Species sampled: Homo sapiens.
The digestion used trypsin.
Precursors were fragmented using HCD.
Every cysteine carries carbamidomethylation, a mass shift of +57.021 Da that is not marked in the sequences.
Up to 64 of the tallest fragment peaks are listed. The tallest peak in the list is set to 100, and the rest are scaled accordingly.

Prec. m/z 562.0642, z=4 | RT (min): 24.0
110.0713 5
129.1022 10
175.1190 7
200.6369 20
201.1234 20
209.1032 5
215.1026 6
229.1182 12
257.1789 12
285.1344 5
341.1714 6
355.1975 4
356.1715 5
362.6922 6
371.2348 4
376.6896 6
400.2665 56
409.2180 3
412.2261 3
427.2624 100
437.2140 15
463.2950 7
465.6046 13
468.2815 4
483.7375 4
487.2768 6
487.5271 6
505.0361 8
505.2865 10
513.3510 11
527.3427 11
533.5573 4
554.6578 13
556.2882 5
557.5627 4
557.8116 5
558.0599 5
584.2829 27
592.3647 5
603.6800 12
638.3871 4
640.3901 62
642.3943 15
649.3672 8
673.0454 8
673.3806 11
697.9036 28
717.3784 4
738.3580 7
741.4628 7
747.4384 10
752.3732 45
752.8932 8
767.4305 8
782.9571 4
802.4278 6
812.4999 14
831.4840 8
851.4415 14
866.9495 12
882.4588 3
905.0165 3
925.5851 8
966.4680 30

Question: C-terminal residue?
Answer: R (arginine).

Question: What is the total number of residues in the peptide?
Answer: It has 20 residues.

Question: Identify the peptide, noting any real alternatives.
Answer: DLAHFPAVDPEKIAVEIPKR
Estimated confidence: 0.99

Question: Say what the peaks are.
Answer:
427.2624	y11+++
640.3901	y11++
400.2665	y3+
752.3732	b7+
966.4680	b9+
697.9036	y12++
584.2829	b5+
201.1234	a2+
200.6369	y3++
437.2140	b4+
642.3943	y5+
812.4999	y7+
851.4415	b8+
554.6578	y15+++
465.6046	y12+++
603.6800	y16+++
229.1182	b2+
257.1789	y4++
866.9495	b16++
527.3427	y9++
673.3806	y18+++ M+1
513.3510	y4+
747.4384	y13++
505.2865	y18++++ M+1
831.4840	y15++
752.8932	b14++
673.0454	y18+++
505.0361	y18++++
649.3672	y17+++
925.5851	y8+
175.1190	y1+
741.4628	y6+
463.2950	y8++
215.1026	int VD
376.6896	b7++
802.4278	b15++
487.5271	y17++++ M+1
487.2768	y17++++
341.1714	b6++
557.8116	prec-NH3++++
556.2882	a5+
285.1344	int HF
110.0713	imm. H
356.1715	int AHF
209.1032	int AH
558.0599	prec-NH3++++ M+1
557.5627	prec-H2O++++
483.7375	b9++
782.9571	y14++
468.2815	int PEKI
371.2348	y6++
355.1975	int PEK
638.3871	int PEKIAV
717.3784	b13++
409.2180	a4+
905.0165	y16++